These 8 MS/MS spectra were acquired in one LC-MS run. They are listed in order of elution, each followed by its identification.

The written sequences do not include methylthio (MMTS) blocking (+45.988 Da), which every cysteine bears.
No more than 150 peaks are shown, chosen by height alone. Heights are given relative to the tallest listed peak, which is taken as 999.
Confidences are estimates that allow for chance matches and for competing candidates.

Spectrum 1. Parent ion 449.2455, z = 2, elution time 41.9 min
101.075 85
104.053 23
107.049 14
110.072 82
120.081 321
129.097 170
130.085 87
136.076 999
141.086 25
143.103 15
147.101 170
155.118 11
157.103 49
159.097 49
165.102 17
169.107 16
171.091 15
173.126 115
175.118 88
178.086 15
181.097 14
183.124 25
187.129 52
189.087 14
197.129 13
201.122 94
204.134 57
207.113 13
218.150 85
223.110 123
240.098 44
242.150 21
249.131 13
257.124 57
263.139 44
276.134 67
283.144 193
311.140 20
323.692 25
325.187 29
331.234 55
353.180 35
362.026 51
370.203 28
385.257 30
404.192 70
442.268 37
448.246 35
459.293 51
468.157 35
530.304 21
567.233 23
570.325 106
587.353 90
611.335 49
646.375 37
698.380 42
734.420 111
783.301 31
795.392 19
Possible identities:
1. YFQQIAK	near certain
Molecular formula: C43H64N10O11; Protein's organism: Gallus gallus
Assignments: 136.08 is imm(Y) | 120.08 is imm(F) | 283.14 is a2 | 734.42 is y6 | 570.33 is y5-NH3 | 201.12 is y2-NH3 | 587.35 is y5 | 130.09 is y1-NH3 | 218.15 is y2 | 404.19 is internal FQQ | 276.13 is internal FQ | 257.12 is internal QQ | 331.23 is y3 | 459.29 is y4 | 442.27 is y4-NH3 | 242.15 is internal QI | 311.14 is b2

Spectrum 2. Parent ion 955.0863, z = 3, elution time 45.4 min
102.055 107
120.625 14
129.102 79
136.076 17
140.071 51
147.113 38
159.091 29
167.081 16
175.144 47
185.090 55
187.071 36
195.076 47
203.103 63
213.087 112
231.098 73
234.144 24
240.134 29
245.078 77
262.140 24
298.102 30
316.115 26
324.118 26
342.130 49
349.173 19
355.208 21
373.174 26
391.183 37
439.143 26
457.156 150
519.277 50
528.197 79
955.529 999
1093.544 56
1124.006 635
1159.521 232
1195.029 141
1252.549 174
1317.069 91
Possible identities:
1. ETEDAAPTRPQEESEETWEEKEDK	very likely
Molecular formula: C118H179N31O52; Protein's organism: Gallus gallus
Assignments: 1124.01 is y18^2 | 1159.52 is y19^2 | 1252.55 is y21^2 | 457.16 is b4-H2O | 1195.03 is y20^2 | 213.09 is b2-H2O | 102.06 is a1 | 1317.07 is y22^2 | 528.20 is b5-H2O | 129.10 is y1-H2O | 245.08 is internal ED | 231.10 is b2 | 203.10 is a2 | 519.28 is y4 | 342.13 is b3-H2O | 147.11 is y1 | 391.18 is y3 | 187.07 is internal DA | 298.10 is internal EDA-H2O | 159.09 is imm(W) | 240.13 is internal AAP | 316.12 is internal EDA | 373.17 is y3-H2O | 262.14 is y2 | 355.21 is internal PTR

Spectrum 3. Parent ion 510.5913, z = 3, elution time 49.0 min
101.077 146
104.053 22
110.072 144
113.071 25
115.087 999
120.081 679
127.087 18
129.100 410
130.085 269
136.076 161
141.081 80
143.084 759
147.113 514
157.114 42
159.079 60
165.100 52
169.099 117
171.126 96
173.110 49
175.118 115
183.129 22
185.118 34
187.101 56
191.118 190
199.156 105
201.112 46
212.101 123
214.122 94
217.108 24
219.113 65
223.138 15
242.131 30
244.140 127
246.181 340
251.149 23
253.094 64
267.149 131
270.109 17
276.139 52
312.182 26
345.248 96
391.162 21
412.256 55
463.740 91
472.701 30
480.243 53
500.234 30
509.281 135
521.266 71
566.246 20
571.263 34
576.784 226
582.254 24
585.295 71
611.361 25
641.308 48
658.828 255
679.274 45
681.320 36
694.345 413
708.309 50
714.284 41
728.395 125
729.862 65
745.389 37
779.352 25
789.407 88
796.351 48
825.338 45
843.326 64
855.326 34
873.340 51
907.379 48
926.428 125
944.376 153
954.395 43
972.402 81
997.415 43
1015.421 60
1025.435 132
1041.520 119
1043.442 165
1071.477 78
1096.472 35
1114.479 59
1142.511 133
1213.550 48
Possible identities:
1. AAAFQDHDETVVVK	near certain
Molecular formula: C67H104N18O23; Protein's organism: Gallus gallus
Assignments: 115.09 is a2 | 143.08 is b2 | 120.08 is imm(F) | 147.11 is y1 | 694.35 is y12^2 | 246.18 is y2 | 130.09 is y1-NH3 | 658.83 is y11^2 | 576.78 is y10-NH3^2 | 191.12 is internal AF-CO | 110.07 is imm(H) | 1041.52 is y9 | 345.25 is y3 | 214.12 is b3 | 585.30 is y10^2 | 521.27 is y9^2 | 729.86 is y13^2 | 219.11 is internal AF | 253.09 is internal DH | 391.16 is internal FQD

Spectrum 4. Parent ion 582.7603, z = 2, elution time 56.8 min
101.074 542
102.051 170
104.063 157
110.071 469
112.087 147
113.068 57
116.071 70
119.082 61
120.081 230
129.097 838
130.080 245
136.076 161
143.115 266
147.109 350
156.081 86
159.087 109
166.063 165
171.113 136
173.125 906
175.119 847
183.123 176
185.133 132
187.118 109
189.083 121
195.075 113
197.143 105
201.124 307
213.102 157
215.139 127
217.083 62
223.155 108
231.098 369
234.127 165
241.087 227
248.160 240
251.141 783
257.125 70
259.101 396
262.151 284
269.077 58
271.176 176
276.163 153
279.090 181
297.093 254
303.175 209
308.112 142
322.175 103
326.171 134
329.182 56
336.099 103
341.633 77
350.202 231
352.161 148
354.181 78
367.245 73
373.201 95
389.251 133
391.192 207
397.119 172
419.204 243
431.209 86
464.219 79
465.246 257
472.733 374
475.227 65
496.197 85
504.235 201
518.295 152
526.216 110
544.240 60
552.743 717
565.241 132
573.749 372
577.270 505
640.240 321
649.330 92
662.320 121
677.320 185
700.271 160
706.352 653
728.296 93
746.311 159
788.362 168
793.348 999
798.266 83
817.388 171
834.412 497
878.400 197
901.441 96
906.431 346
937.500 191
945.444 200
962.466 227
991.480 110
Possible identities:
1. EEISEWESR	near certain
Molecular formula: C49H73N13O20; Protein's organism: Gallus gallus
Assignments: 793.35 is y6 | 175.12 is y1 | 577.27 is y4 | 231.10 is a2 | 906.43 is y7 | 262.15 is y2 | 391.19 is y3 | 112.09 is imm(R-NH3)

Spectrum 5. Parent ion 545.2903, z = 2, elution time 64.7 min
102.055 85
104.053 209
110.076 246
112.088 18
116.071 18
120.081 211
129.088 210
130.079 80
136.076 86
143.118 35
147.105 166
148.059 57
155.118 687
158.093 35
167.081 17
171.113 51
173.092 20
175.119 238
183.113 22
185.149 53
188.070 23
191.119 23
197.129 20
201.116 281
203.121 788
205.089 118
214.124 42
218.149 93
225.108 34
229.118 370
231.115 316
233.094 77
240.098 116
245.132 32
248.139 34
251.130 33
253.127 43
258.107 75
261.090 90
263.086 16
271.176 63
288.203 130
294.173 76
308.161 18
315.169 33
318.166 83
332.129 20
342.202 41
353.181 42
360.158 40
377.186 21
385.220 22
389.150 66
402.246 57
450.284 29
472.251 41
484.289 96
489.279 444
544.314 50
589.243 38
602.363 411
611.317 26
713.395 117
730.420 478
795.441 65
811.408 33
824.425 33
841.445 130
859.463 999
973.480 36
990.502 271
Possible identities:
1. VMEQLSNLR	near certain
Molecular formula: C45H80N14O15S; Protein's organism: Gallus gallus
Assignments: 859.46 is y7 | 203.12 is a2 | 730.42 is y6 | 489.28 is y4 | 602.36 is y5 | 231.12 is b2 | 990.50 is y8 | 175.12 is y1 | 104.05 is imm(M) | 841.45 is y7-H2O | 288.20 is y2 | 713.40 is y6-NH3 | 240.10 is internal EQ-H2O | 261.09 is internal ME | 102.06 is imm(E) | 233.09 is internal ME-CO | 258.11 is internal EQ | 389.15 is internal MEQ | 271.18 is y2-NH3 | 402.25 is y3 | 472.25 is y4-NH3 | 360.16 is b3 | 973.48 is y8-NH3 | 158.09 is y1-NH3 | 315.17 is internal LSN | 385.22 is y3-NH3 | 112.09 is imm(R-NH3)

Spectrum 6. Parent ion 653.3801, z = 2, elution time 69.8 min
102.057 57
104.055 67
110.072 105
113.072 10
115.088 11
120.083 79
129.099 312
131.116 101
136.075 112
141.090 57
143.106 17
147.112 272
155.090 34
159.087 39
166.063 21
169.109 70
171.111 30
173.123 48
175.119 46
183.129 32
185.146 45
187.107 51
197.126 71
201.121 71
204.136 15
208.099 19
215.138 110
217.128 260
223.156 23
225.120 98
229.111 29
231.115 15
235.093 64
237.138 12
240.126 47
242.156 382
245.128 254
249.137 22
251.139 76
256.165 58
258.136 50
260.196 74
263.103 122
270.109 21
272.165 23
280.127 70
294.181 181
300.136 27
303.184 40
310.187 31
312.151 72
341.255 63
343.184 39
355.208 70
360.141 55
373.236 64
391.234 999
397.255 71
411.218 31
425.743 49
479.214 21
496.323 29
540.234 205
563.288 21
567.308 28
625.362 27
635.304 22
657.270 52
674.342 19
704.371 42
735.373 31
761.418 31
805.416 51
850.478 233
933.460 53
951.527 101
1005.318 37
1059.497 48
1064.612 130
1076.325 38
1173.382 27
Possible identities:
1. IQLTPQEVHLK	near certain
Molecular formula: C59H100N16O17
Assignments: 147.11 is y1 | 850.48 is y7 | 1064.61 is y9 | 110.07 is imm(H) | 951.53 is y8 | 225.12 is b2-NH3 | 260.20 is y2 | 397.26 is y3 | 425.74 is y7^2 | 496.32 is y4 | 625.36 is y5

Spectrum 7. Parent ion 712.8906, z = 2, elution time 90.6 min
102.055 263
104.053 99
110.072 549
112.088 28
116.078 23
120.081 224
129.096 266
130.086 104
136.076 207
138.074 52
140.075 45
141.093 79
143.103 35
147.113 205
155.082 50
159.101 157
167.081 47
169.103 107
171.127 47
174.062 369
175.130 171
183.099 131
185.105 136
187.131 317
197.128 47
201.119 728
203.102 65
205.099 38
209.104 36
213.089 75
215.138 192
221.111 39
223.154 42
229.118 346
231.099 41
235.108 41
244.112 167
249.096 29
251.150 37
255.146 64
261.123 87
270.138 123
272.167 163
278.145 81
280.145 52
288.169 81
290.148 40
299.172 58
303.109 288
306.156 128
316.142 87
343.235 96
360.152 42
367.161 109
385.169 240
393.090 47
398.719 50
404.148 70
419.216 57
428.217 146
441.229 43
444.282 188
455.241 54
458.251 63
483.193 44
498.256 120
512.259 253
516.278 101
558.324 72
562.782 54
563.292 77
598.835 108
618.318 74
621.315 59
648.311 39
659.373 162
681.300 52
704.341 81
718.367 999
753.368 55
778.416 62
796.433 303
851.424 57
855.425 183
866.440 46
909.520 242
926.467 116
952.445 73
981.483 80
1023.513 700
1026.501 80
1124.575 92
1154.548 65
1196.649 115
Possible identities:
1. DLSSIIHTNPSLK	near certain
Molecular formula: C62H105N17O21
Assignments: 110.07 is imm(H) | 229.12 is b2 | 796.43 is y7 | 909.52 is y8 | 385.17 is b4-H2O | 147.11 is y1 | 444.28 is y4 | 659.37 is y6 | 498.26 is b5-H2O | 598.84 is y11^2 | 130.09 is y1-NH3 | 558.32 is y5 | 778.42 is y7-H2O | 398.72 is y7^2

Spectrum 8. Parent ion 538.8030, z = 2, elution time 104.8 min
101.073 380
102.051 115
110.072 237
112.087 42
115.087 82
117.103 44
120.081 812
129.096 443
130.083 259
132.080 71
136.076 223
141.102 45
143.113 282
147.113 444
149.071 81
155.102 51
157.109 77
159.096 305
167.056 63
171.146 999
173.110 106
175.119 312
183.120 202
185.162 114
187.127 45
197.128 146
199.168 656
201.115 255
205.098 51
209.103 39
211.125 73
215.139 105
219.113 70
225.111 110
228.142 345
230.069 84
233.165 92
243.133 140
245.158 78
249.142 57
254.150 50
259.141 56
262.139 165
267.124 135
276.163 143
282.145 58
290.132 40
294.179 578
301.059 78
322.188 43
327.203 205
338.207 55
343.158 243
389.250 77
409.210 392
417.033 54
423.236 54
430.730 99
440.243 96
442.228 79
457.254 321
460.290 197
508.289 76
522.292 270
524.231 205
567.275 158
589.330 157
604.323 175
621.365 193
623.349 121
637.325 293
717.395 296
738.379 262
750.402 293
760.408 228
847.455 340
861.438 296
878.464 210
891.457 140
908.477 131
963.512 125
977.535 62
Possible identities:
1. VVQLLDDFK	very likely
Molecular formula: C50H81N11O15
Assignments: 171.15 is a2 | 120.08 is imm(F) | 294.18 is y2 | 147.11 is y1 | 409.21 is y3 | 861.44 is y7-NH3 | 750.40 is y6 | 637.33 is y5 | 878.46 is y7 | 524.23 is y4 | 327.20 is b3 | 430.73 is y7-H2O^2 | 977.54 is y8

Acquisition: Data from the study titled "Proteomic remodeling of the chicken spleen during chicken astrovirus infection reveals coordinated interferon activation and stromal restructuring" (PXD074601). Sample from Gallus gallus. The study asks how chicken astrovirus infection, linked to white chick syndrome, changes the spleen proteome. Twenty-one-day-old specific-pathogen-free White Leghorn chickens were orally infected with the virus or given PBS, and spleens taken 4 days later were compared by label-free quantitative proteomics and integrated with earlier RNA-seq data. The protease used was trypsin. For these measurements the instrument was Q Exactive.